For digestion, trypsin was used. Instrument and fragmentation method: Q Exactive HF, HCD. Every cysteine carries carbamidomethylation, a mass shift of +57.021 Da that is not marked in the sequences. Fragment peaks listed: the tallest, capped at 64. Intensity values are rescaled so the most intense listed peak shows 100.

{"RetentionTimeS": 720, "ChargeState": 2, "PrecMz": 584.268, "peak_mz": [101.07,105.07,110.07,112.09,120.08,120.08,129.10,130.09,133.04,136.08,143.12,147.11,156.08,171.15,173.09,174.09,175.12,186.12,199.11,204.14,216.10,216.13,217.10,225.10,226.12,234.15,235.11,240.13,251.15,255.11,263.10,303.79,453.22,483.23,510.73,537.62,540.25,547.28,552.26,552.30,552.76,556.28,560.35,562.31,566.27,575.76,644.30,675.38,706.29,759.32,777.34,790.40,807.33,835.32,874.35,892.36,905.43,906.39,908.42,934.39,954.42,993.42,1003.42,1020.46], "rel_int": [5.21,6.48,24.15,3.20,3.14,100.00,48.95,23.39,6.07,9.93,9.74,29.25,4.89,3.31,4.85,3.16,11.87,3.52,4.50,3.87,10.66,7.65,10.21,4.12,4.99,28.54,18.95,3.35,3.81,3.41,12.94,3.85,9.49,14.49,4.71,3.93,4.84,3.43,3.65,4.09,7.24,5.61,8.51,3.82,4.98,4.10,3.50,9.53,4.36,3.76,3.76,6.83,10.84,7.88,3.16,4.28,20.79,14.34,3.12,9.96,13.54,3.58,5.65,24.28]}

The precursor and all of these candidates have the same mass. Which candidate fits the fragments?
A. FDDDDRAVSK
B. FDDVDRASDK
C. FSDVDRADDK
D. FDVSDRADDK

Selected: A, FDDDDRAVSK. Matched fragment ions of the b and y series: 12 for A, 8 for B, 5 for C and 7 for D.

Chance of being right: 99%
Interpreted peaks:
112.09 immonium R-NH3
120.08 immonium F
129.10 y1-H2O
130.09 y1-NH3
147.11 y1
216.13 y2-H2O
234.15 y2
235.11 a2
263.10 b2
453.22 y8^2+
510.73 y9^2+
560.35 y5
575.76 precursor-NH3^2+
675.38 y6
790.40 y7
835.32 b7
905.43 y8
934.39 b8
1003.42 b9-H2O
1020.46 y9